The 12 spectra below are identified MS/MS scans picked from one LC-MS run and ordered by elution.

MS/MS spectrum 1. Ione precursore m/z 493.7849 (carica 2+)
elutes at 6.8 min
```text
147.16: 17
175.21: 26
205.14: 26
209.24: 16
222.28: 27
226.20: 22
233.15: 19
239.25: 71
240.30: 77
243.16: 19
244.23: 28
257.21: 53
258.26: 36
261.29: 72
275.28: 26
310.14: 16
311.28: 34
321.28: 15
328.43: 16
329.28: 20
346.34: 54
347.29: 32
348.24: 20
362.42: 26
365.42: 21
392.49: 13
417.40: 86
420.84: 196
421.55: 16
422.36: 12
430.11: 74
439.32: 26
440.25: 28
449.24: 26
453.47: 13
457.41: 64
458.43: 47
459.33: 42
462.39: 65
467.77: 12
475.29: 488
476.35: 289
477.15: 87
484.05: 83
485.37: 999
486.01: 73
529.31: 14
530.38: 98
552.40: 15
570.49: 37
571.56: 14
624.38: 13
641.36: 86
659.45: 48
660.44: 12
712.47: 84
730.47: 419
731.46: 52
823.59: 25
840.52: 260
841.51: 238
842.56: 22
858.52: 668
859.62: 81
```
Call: KQAEIAAQK
Confidence: 99%
Competing matches: none
Calculated monoisotopic mass: 985.5556 Da
Error: -0.4 ppm
Bond coverage: 8 of 8
Protein's organism: Bacteroides thetaiotaomicron
Fragment ions:
```text
147.16: 17 y1
175.21: 26 unassigned
205.14: 26 unassigned
209.24: 16 unassigned
222.28: 27 unassigned
226.20: 22 unassigned
233.15: 19 unassigned
239.25: 71 b2-H2O
240.30: 77 b2-NH3
243.16: 19 unassigned
244.23: 28 unassigned
257.21: 53 unassigned
258.26: 36 unassigned
261.29: 72 unassigned
275.28: 26 y2
310.14: 16 unassigned
311.28: 34 b3-NH3
321.28: 15 unassigned
328.43: 16 unassigned
329.28: 20 y3-NH3
346.34: 54 y3
347.29: 32 unassigned
348.24: 20 unassigned
362.42: 26 unassigned
365.42: 21 unassigned
392.49: 13 unassigned
417.40: 86 y4
420.84: 196 b8++ or y8-H2O++
421.55: 16 unassigned
422.36: 12 unassigned
430.11: 74 unassigned
439.32: 26 b4-H2O
440.25: 28 b4-NH3
449.24: 26 unassigned
453.47: 13 unassigned
457.41: 64 b4
458.43: 47 unassigned
459.33: 42 unassigned
462.39: 65 unassigned
467.77: 12 unassigned
475.29: 488 unassigned
476.35: 289 unassigned
477.15: 87 unassigned
484.05: 83 unassigned
485.37: 999 unassigned
486.01: 73 unassigned
529.31: 14 unassigned
530.38: 98 y5
552.40: 15 unassigned
570.49: 37 b5
571.56: 14 b5 13C
624.38: 13 unassigned
641.36: 86 b6
659.45: 48 y6
660.44: 12 y6 13C
712.47: 84 b7
730.47: 419 y7
731.46: 52 y7 13C
823.59: 25 unassigned
840.52: 260 b8
841.51: 238 unassigned
842.56: 22 unassigned
858.52: 668 y8
859.62: 81 y8 13C
```

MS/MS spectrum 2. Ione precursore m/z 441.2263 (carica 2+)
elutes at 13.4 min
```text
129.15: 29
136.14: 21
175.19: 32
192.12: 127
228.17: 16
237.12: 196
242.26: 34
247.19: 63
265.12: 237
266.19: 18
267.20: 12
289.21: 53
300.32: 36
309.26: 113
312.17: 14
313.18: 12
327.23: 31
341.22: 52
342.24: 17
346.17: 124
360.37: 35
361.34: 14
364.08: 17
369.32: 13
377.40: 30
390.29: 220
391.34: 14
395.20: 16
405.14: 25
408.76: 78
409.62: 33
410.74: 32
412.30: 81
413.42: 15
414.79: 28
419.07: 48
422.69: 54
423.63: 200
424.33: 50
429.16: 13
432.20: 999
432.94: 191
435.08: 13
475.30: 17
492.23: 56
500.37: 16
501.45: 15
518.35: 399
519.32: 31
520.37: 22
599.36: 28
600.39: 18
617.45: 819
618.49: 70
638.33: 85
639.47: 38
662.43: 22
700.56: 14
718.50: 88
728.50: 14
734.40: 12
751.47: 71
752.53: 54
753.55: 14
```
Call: YTVQTNR
Confidence: 99%
Competing matches: none
Calculated monoisotopic mass: 880.4403 Da
Error: -2.5 ppm
Bond coverage: 6 of 6
Fragment ions:
```text
129.15: 29 unassigned
136.14: 21 unassigned
175.19: 32 y1
192.12: 127 unassigned
228.17: 16 unassigned
237.12: 196 a2
242.26: 34 unassigned
247.19: 63 b2-H2O
265.12: 237 b2
266.19: 18 unassigned
267.20: 12 unassigned
289.21: 53 y2
300.32: 36 unassigned
309.26: 113 y5++
312.17: 14 unassigned
313.18: 12 unassigned
327.23: 31 unassigned
341.22: 52 unassigned
342.24: 17 unassigned
346.17: 124 b3-H2O
360.37: 35 unassigned
361.34: 14 unassigned
364.08: 17 unassigned
369.32: 13 unassigned
377.40: 30 unassigned
390.29: 220 y3
391.34: 14 y3 13C
395.20: 16 unassigned
405.14: 25 unassigned
408.76: 78 unassigned
409.62: 33 unassigned
410.74: 32 unassigned
412.30: 81 unassigned
413.42: 15 unassigned
414.79: 28 unassigned
419.07: 48 unassigned
422.69: 54 unassigned
423.63: 200 unassigned
424.33: 50 unassigned
429.16: 13 unassigned
432.20: 999 p-H2O++
432.94: 191 unassigned
435.08: 13 unassigned
475.30: 17 unassigned
492.23: 56 b4
500.37: 16 unassigned
501.45: 15 unassigned
518.35: 399 y4
519.32: 31 y4 13C
520.37: 22 unassigned
599.36: 28 y5-H2O
600.39: 18 unassigned
617.45: 819 y5
618.49: 70 y5 13C
638.33: 85 unassigned
639.47: 38 unassigned
662.43: 22 unassigned
700.56: 14 unassigned
718.50: 88 y6
728.50: 14 unassigned
734.40: 12 unassigned
751.47: 71 unassigned
752.53: 54 unassigned
753.55: 14 unassigned
```

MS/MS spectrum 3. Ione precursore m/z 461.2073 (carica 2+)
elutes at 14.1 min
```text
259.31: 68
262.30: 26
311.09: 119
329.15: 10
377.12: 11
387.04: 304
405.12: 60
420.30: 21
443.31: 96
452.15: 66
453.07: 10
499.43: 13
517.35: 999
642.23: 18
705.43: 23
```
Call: ESGMPGTSR
Confidence: 99%
Competing matches: none
Calculated monoisotopic mass: 920.4022 Da
Error: -2.3 ppm
Bond coverage: 4 of 8
Protein's organism: Bacteroides thetaiotaomicron
Fragment ions:
```text
259.31: 68 y5++
262.30: 26 y2
311.09: 119 unassigned
329.15: 10 unassigned
377.12: 11 unassigned
387.04: 304 unassigned
405.12: 60 b4
420.30: 21 y4
443.31: 96 unassigned
452.15: 66 p-H2O++
453.07: 10 unassigned
499.43: 13 unassigned
517.35: 999 y5
642.23: 18 unassigned
705.43: 23 y7
```

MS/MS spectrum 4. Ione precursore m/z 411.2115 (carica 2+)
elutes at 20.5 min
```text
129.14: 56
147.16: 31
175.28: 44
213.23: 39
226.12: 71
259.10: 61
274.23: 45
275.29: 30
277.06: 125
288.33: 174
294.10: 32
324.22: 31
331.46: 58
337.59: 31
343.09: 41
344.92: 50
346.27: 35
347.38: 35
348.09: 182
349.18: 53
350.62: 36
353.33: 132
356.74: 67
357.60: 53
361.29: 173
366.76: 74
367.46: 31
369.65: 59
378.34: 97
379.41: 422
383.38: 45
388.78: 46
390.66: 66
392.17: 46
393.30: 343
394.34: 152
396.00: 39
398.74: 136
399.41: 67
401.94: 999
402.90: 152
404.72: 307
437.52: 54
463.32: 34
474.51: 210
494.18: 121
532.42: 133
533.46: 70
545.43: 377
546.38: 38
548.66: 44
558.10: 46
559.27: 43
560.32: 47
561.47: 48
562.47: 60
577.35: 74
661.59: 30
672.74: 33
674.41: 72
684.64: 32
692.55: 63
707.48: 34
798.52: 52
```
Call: M[Oxidation]EALSVR
Confidence: 99%
Competing matches: none
Calculated monoisotopic mass: 820.4113 Da
Error: -3.5 ppm
Bond coverage: 6 of 6
Protein's organism: Bacteroides thetaiotaomicron
Fragment ions:
```text
129.14: 56 unassigned
147.16: 31 unassigned
175.28: 44 y1
213.23: 39 unassigned
226.12: 71 unassigned
259.10: 61 b2-H2O
274.23: 45 y2
275.29: 30 unassigned
277.06: 125 b2
288.33: 174 unassigned
294.10: 32 unassigned
324.22: 31 unassigned
331.46: 58 unassigned
337.59: 31 unassigned
343.09: 41 unassigned
344.92: 50 unassigned
346.27: 35 unassigned
347.38: 35 unassigned
348.09: 182 b3
349.18: 53 unassigned
350.62: 36 unassigned
353.33: 132 unassigned
356.74: 67 unassigned
357.60: 53 unassigned
361.29: 173 y3
366.76: 74 unassigned
367.46: 31 unassigned
369.65: 59 unassigned
378.34: 97 unassigned
379.41: 422 unassigned
383.38: 45 unassigned
388.78: 46 unassigned
390.66: 66 unassigned
392.17: 46 unassigned
393.30: 343 unassigned
394.34: 152 unassigned
396.00: 39 unassigned
398.74: 136 unassigned
399.41: 67 unassigned
401.94: 999 p-H2O++
402.90: 152 unassigned
404.72: 307 unassigned
437.52: 54 unassigned
463.32: 34 unassigned
474.51: 210 y4
494.18: 121 unassigned
532.42: 133 unassigned
533.46: 70 unassigned
545.43: 377 y5
546.38: 38 y5 13C
548.66: 44 unassigned
558.10: 46 unassigned
559.27: 43 unassigned
560.32: 47 unassigned
561.47: 48 unassigned
562.47: 60 unassigned
577.35: 74 unassigned
661.59: 30 unassigned
672.74: 33 unassigned
674.41: 72 y6
684.64: 32 unassigned
692.55: 63 unassigned
707.48: 34 unassigned
798.52: 52 unassigned
```

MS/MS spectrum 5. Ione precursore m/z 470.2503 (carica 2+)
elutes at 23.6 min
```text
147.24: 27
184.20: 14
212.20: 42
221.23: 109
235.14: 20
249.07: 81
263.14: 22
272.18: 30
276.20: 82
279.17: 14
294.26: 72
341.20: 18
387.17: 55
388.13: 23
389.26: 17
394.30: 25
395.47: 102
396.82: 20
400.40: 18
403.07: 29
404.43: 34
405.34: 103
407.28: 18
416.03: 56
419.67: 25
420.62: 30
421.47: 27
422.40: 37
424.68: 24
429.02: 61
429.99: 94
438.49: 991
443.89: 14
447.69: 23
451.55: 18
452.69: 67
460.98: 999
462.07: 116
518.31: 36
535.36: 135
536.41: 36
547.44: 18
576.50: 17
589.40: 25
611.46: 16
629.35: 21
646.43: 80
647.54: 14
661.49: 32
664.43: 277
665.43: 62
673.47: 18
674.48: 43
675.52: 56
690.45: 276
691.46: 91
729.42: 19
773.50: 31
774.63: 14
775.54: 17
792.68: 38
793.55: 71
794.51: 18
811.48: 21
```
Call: M[Oxidation]KEIQFK
Confidence: 99%
Competing matches: none
Calculated monoisotopic mass: 938.4895 Da
Error: -3.7 ppm
Bond coverage: 6 of 6
Fragment ions:
```text
147.24: 27 y1
184.20: 14 unassigned
212.20: 42 unassigned
221.23: 109 unassigned
235.14: 20 unassigned
249.07: 81 unassigned
263.14: 22 unassigned
272.18: 30 unassigned
276.20: 82 b2
279.17: 14 unassigned
294.26: 72 y2
341.20: 18 unassigned
387.17: 55 b3-H2O
388.13: 23 unassigned
389.26: 17 unassigned
394.30: 25 unassigned
395.47: 102 unassigned
396.82: 20 unassigned
400.40: 18 unassigned
403.07: 29 unassigned
404.43: 34 unassigned
405.34: 103 b3 or y3-NH3
407.28: 18 unassigned
416.03: 56 unassigned
419.67: 25 unassigned
420.62: 30 unassigned
421.47: 27 unassigned
422.40: 37 y3
424.68: 24 unassigned
429.02: 61 unassigned
429.99: 94 unassigned
438.49: 991 unassigned
443.89: 14 unassigned
447.69: 23 unassigned
451.55: 18 unassigned
452.69: 67 unassigned
460.98: 999 p-H2O++
462.07: 116 unassigned
518.31: 36 b4
535.36: 135 y4
536.41: 36 y4 13C
547.44: 18 unassigned
576.50: 17 unassigned
589.40: 25 unassigned
611.46: 16 unassigned
629.35: 21 b5-NH3
646.43: 80 unassigned
647.54: 14 unassigned
661.49: 32 unassigned
664.43: 277 y5
665.43: 62 y5 13C
673.47: 18 unassigned
674.48: 43 unassigned
675.52: 56 unassigned
690.45: 276 unassigned
691.46: 91 unassigned
729.42: 19 unassigned
773.50: 31 unassigned
774.63: 14 unassigned
775.54: 17 unassigned
792.68: 38 y6
793.55: 71 b6
794.51: 18 b6 13C
811.48: 21 unassigned
```

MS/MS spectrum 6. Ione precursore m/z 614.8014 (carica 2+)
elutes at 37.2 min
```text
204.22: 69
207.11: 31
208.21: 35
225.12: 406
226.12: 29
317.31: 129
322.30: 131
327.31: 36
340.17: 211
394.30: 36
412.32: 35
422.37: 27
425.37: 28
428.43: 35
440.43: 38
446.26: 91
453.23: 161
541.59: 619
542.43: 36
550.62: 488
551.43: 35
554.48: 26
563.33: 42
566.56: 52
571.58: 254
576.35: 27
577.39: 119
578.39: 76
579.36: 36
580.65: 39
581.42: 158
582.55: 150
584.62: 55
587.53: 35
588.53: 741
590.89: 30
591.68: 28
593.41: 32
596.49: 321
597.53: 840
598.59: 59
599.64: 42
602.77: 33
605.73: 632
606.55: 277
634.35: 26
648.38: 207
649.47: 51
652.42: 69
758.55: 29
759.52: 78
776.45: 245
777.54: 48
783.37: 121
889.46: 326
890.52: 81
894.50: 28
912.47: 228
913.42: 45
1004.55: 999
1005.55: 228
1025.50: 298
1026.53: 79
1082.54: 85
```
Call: SHDLQAMEIGK
Confidence: 99%
Competing matches: none
Calculated monoisotopic mass: 1227.5918 Da
Error: -2.9 ppm
Bond coverage: 10 of 10
Fragment ions:
```text
204.22: 69 y2
207.11: 31 b2-H2O
208.21: 35 unassigned
225.12: 406 b2
226.12: 29 unassigned
317.31: 129 y3
322.30: 131 b3-H2O
327.31: 36 unassigned
340.17: 211 b3
394.30: 36 unassigned
412.32: 35 unassigned
422.37: 27 unassigned
425.37: 28 a4
428.43: 35 unassigned
440.43: 38 unassigned
446.26: 91 y4
453.23: 161 b4
541.59: 619 unassigned
542.43: 36 unassigned
550.62: 488 unassigned
551.43: 35 unassigned
554.48: 26 unassigned
563.33: 42 b5-H2O
566.56: 52 unassigned
571.58: 254 y10++
576.35: 27 unassigned
577.39: 119 y5
578.39: 76 unassigned
579.36: 36 unassigned
580.65: 39 unassigned
581.42: 158 b5
582.55: 150 unassigned
584.62: 55 unassigned
587.53: 35 unassigned
588.53: 741 unassigned
590.89: 30 unassigned
591.68: 28 unassigned
593.41: 32 unassigned
596.49: 321 unassigned
597.53: 840 unassigned
598.59: 59 unassigned
599.64: 42 unassigned
602.77: 33 unassigned
605.73: 632 p-H2O++
606.55: 277 unassigned
634.35: 26 b6-H2O
648.38: 207 y6
649.47: 51 y6 13C
652.42: 69 b6
758.55: 29 unassigned
759.52: 78 unassigned
776.45: 245 y7
777.54: 48 y7 13C
783.37: 121 b7
889.46: 326 y8
890.52: 81 y8 13C
894.50: 28 b8-H2O
912.47: 228 b8
913.42: 45 b8 13C
1004.55: 999 y9
1005.55: 228 y9 13C
1025.50: 298 b9
1026.53: 79 b9 13C
1082.54: 85 b10
```

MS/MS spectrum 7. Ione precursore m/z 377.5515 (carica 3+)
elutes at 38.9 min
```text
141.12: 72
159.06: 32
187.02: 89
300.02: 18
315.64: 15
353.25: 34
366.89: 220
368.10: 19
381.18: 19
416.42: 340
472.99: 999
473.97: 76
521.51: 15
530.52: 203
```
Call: ADIVNEITKK
Confidence: 90%
Competing matches: none
Calculated monoisotopic mass: 1129.6343 Da
Error: -1.4 ppm
Bond coverage: 4 of 9
Protein's organism: Bacteroides thetaiotaomicron
Fragment ions:
```text
141.12: 72 unassigned
159.06: 32 a2
187.02: 89 b2
300.02: 18 unassigned
315.64: 15 unassigned
353.25: 34 unassigned
366.89: 220 y6++
368.10: 19 unassigned
381.18: 19 unassigned
416.42: 340 y7++
472.99: 999 y8++
473.97: 76 unassigned
521.51: 15 unassigned
530.52: 203 y9++
```

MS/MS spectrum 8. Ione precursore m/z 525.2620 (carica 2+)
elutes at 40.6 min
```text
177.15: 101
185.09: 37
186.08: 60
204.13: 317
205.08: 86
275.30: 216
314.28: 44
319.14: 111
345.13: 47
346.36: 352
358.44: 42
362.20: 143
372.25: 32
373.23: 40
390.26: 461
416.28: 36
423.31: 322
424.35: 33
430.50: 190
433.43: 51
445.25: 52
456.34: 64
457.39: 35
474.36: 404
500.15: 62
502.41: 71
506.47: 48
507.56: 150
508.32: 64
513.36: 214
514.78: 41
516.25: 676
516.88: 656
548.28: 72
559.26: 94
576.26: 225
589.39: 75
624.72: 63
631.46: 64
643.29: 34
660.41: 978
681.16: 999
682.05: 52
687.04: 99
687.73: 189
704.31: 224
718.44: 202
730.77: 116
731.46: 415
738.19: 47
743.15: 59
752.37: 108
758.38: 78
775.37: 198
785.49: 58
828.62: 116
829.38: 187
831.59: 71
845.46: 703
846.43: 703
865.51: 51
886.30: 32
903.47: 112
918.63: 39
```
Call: GFNAWQAAGK
Confidence: 99%
Competing matches: none
Calculated monoisotopic mass: 1048.5090 Da
Error: +0.4 ppm
Bond coverage: 8 of 9
Fragment ions:
```text
177.15: 101 a2
185.09: 37 unassigned
186.08: 60 y2-H2O
204.13: 317 y2
205.08: 86 unassigned
275.30: 216 y3
314.28: 44 unassigned
319.14: 111 b3
345.13: 47 unassigned
346.36: 352 y4
358.44: 42 unassigned
362.20: 143 a4
372.25: 32 b4-H2O
373.23: 40 b4-NH3
390.26: 461 b4
416.28: 36 unassigned
423.31: 322 y8++
424.35: 33 unassigned
430.50: 190 unassigned
433.43: 51 unassigned
445.25: 52 unassigned
456.34: 64 y5-H2O
457.39: 35 unassigned
474.36: 404 y5
500.15: 62 unassigned
502.41: 71 unassigned
506.47: 48 unassigned
507.56: 150 unassigned
508.32: 64 unassigned
513.36: 214 unassigned
514.78: 41 unassigned
516.25: 676 p-H2O++
516.88: 656 unassigned
548.28: 72 a5
559.26: 94 b5-NH3
576.26: 225 b5
589.39: 75 unassigned
624.72: 63 unassigned
631.46: 64 unassigned
643.29: 34 y6-NH3
660.41: 978 y6
681.16: 999 unassigned
682.05: 52 unassigned
687.04: 99 unassigned
687.73: 189 unassigned
704.31: 224 b6
718.44: 202 unassigned
730.77: 116 unassigned
731.46: 415 y7
738.19: 47 unassigned
743.15: 59 unassigned
752.37: 108 unassigned
758.38: 78 b7-NH3
775.37: 198 b7
785.49: 58 unassigned
828.62: 116 unassigned
829.38: 187 b8-NH3
831.59: 71 unassigned
845.46: 703 y8
846.43: 703 b8
865.51: 51 unassigned
886.30: 32 unassigned
903.47: 112 b9
918.63: 39 unassigned
```

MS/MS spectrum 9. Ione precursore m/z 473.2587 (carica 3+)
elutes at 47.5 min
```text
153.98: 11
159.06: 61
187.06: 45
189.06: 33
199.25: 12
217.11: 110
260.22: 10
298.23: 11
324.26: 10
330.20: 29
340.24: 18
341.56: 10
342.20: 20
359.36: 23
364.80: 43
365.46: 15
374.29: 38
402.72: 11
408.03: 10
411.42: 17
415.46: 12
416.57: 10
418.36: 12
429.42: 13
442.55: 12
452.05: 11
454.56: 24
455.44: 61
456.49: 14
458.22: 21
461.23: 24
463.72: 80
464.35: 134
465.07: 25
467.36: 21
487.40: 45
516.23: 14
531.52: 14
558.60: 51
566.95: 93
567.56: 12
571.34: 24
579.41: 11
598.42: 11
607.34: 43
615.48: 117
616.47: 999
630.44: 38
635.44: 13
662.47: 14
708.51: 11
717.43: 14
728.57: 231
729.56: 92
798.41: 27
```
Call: SVVTEAVESVNKR
Confidence: 90%
Competing matches: none
Calculated monoisotopic mass: 1416.7573 Da
Error: -2.1 ppm
Bond coverage: 2 of 12
Protein's organism: Bacteroides thetaiotaomicron
Fragment ions:
```text
153.98: 11 unassigned
159.06: 61 a2
187.06: 45 b2
189.06: 33 unassigned
199.25: 12 unassigned
217.11: 110 unassigned
260.22: 10 unassigned
298.23: 11 unassigned
324.26: 10 unassigned
330.20: 29 unassigned
340.24: 18 unassigned
341.56: 10 unassigned
342.20: 20 unassigned
359.36: 23 unassigned
364.80: 43 unassigned
365.46: 15 unassigned
374.29: 38 unassigned
402.72: 11 unassigned
408.03: 10 unassigned
411.42: 17 unassigned
415.46: 12 unassigned
416.57: 10 unassigned
418.36: 12 unassigned
429.42: 13 unassigned
442.55: 12 unassigned
452.05: 11 unassigned
454.56: 24 unassigned
455.44: 61 unassigned
456.49: 14 unassigned
458.22: 21 unassigned
461.23: 24 unassigned
463.72: 80 unassigned
464.35: 134 unassigned
465.07: 25 unassigned
467.36: 21 p-H2O+++
487.40: 45 unassigned
516.23: 14 unassigned
531.52: 14 unassigned
558.60: 51 unassigned
566.95: 93 y10++
567.56: 12 unassigned
571.34: 24 unassigned
579.41: 11 unassigned
598.42: 11 unassigned
607.34: 43 y11-H2O++
615.48: 117 unassigned
616.47: 999 y11++
630.44: 38 unassigned
635.44: 13 unassigned
662.47: 14 unassigned
708.51: 11 unassigned
717.43: 14 unassigned
728.57: 231 unassigned
729.56: 92 unassigned
798.41: 27 unassigned
```

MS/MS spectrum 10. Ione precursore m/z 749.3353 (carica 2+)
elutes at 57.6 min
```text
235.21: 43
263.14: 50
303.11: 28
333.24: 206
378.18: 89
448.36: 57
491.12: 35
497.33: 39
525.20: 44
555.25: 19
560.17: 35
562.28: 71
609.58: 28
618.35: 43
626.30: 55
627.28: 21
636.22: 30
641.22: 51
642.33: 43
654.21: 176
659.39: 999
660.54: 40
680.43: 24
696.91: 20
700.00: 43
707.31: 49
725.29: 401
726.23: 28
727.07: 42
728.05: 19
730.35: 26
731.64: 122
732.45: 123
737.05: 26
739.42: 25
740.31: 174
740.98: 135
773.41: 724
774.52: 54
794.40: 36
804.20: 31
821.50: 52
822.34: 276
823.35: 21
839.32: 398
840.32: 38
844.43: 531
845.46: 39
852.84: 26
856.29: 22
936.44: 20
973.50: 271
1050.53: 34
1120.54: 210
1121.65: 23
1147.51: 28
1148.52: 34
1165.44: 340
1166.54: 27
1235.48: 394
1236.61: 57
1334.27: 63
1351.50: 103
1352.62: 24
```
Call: VYDFEANPNDWK
Confidence: 99%
Competing matches: none
Calculated monoisotopic mass: 1496.6572 Da
Error: -0.8 ppm
Bond coverage: 11 of 11
Protein's organism: Bacteroides thetaiotaomicron
Fragment ions:
```text
235.21: 43 a2
263.14: 50 b2
303.11: 28 unassigned
333.24: 206 y2
378.18: 89 b3
448.36: 57 y3
491.12: 35 unassigned
497.33: 39 a4
525.20: 44 b4
555.25: 19 unassigned
560.17: 35 unassigned
562.28: 71 y4
609.58: 28 unassigned
618.35: 43 y10++
626.30: 55 a5
627.28: 21 unassigned
636.22: 30 b5-H2O
641.22: 51 unassigned
642.33: 43 unassigned
654.21: 176 b5
659.39: 999 y5
660.54: 40 y5 13C
680.43: 24 unassigned
696.91: 20 unassigned
700.00: 43 y11++
707.31: 49 b6-H2O
725.29: 401 b6
726.23: 28 b6 13C
727.07: 42 unassigned
728.05: 19 unassigned
730.35: 26 unassigned
731.64: 122 unassigned
732.45: 123 unassigned
737.05: 26 unassigned
739.42: 25 unassigned
740.31: 174 p-H2O++
740.98: 135 unassigned
773.41: 724 y6
774.52: 54 y6 13C
794.40: 36 unassigned
804.20: 31 unassigned
821.50: 52 b7-H2O
822.34: 276 b7-NH3
823.35: 21 b7-NH3 13C
839.32: 398 b7
840.32: 38 b7 13C
844.43: 531 y7
845.46: 39 y7 13C
852.84: 26 unassigned
856.29: 22 unassigned
936.44: 20 b8
973.50: 271 y8
1050.53: 34 b9
1120.54: 210 y9
1121.65: 23 y9 13C
1147.51: 28 b10-H2O
1148.52: 34 b10-NH3
1165.44: 340 b10
1166.54: 27 b10 13C
1235.48: 394 y10
1236.61: 57 y10 13C
1334.27: 63 unassigned
1351.50: 103 b11
1352.62: 24 b11 13C
```

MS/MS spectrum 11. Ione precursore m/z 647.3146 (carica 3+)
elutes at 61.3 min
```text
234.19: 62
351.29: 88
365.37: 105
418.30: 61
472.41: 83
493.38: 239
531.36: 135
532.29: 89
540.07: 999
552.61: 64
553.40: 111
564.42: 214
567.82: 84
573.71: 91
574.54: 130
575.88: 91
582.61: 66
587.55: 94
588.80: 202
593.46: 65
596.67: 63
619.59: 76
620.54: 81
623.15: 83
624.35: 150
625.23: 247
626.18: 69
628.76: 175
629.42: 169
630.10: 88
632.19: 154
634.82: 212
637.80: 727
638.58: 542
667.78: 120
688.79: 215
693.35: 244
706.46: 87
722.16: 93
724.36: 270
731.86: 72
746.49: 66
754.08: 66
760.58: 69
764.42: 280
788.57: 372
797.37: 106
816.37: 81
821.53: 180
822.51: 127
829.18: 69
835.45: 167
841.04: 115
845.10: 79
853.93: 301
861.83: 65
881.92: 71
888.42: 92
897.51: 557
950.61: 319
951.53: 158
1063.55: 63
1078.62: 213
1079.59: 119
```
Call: MNKSELISAMAAEAQMSK
Confidence: 99%
Competing matches: none
Calculated monoisotopic mass: 1938.9213 Da
Error: +0.3 ppm
Bond coverage: 10 of 17
Protein's organism: Bacteroides thetaiotaomicron
Fragment ions:
```text
234.19: 62 y2
351.29: 88 unassigned
365.37: 105 y3
418.30: 61 y8++
472.41: 83 unassigned
493.38: 239 y4
531.36: 135 unassigned
532.29: 89 unassigned
540.07: 999 unassigned
552.61: 64 unassigned
553.40: 111 b10++
564.42: 214 y5
567.82: 84 unassigned
573.71: 91 unassigned
574.54: 130 unassigned
575.88: 91 unassigned
582.61: 66 unassigned
587.55: 94 unassigned
588.80: 202 b11++
593.46: 65 unassigned
596.67: 63 unassigned
619.59: 76 y12++
620.54: 81 unassigned
623.15: 83 unassigned
624.35: 150 b12++
625.23: 247 unassigned
626.18: 69 unassigned
628.76: 175 unassigned
629.42: 169 unassigned
630.10: 88 unassigned
632.19: 154 unassigned
634.82: 212 unassigned
637.80: 727 unassigned
638.58: 542 unassigned
667.78: 120 unassigned
688.79: 215 b13++
693.35: 244 y6
706.46: 87 unassigned
722.16: 93 unassigned
724.36: 270 b14++
731.86: 72 unassigned
746.49: 66 y7-H2O
754.08: 66 unassigned
760.58: 69 unassigned
764.42: 280 y7
788.57: 372 b15++
797.37: 106 unassigned
816.37: 81 b7
821.53: 180 unassigned
822.51: 127 unassigned
829.18: 69 unassigned
835.45: 167 y8
841.04: 115 unassigned
845.10: 79 b16-H2O++
853.93: 301 b16++
861.83: 65 unassigned
881.92: 71 unassigned
888.42: 92 b17-H2O++
897.51: 557 b17++
950.61: 319 unassigned
951.53: 158 unassigned
1063.55: 63 unassigned
1078.62: 213 unassigned
1079.59: 119 unassigned
```

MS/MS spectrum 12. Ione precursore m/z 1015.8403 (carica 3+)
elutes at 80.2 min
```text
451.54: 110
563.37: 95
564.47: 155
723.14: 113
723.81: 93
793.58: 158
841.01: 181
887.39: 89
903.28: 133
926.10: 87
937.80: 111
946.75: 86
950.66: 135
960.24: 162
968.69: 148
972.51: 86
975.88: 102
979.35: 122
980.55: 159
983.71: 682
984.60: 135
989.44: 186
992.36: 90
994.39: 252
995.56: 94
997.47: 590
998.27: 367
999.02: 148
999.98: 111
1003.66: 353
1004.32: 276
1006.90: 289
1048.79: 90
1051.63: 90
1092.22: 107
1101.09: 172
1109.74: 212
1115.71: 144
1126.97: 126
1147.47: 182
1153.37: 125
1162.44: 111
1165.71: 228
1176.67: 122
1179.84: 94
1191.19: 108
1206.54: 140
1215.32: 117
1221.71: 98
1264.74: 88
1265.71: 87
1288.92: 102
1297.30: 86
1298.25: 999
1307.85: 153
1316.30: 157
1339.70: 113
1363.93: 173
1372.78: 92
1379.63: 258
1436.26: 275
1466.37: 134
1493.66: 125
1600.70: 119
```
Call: TTVLTTVEAFMEAVKDSLSNDENVYLR
Confidence: 99%
Competing matches: none
Calculated monoisotopic mass: 3044.5012 Da
Error: -0.7 ppm
Bond coverage: 11 of 26
Protein's organism: Bacteroides thetaiotaomicron
Fragment ions:
```text
451.54: 110 unassigned
563.37: 95 unassigned
564.47: 155 unassigned
723.14: 113 unassigned
723.81: 93 unassigned
793.58: 158 y6
841.01: 181 unassigned
887.39: 89 unassigned
903.28: 133 unassigned
926.10: 87 unassigned
937.80: 111 unassigned
946.75: 86 unassigned
950.66: 135 unassigned
960.24: 162 b18-H2O++
968.69: 148 unassigned
972.51: 86 unassigned
975.88: 102 unassigned
979.35: 122 unassigned
980.55: 159 unassigned
983.71: 682 unassigned
984.60: 135 unassigned
989.44: 186 unassigned
992.36: 90 y17++
994.39: 252 unassigned
995.56: 94 unassigned
997.47: 590 unassigned
998.27: 367 unassigned
999.02: 148 unassigned
999.98: 111 unassigned
1003.66: 353 b19-H2O++
1004.32: 276 unassigned
1006.90: 289 unassigned
1048.79: 90 unassigned
1051.63: 90 unassigned
1092.22: 107 unassigned
1101.09: 172 y19++
1109.74: 212 unassigned
1115.71: 144 unassigned
1126.97: 126 b21++
1147.47: 182 unassigned
1153.37: 125 unassigned
1162.44: 111 unassigned
1165.71: 228 y20++
1176.67: 122 b11-H2O
1179.84: 94 unassigned
1191.19: 108 unassigned
1206.54: 140 unassigned
1215.32: 117 y21++
1221.71: 98 unassigned
1264.74: 88 unassigned
1265.71: 87 unassigned
1288.92: 102 unassigned
1297.30: 86 unassigned
1298.25: 999 b24++
1307.85: 153 unassigned
1316.30: 157 y23++
1339.70: 113 unassigned
1363.93: 173 unassigned
1372.78: 92 y24++
1379.63: 258 b25++
1436.26: 275 b26++
1466.37: 134 unassigned
1493.66: 125 b14
1600.70: 119 unassigned
```

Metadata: The sample comes from Bacteroides thetaiotaomicron. The sample: strain: 3731. The sample was digested using trypsin. The spectra come from LTQ Orbitrap Classic, and fragmentation was by CID. Fragment tolerance: 0.5 m/z.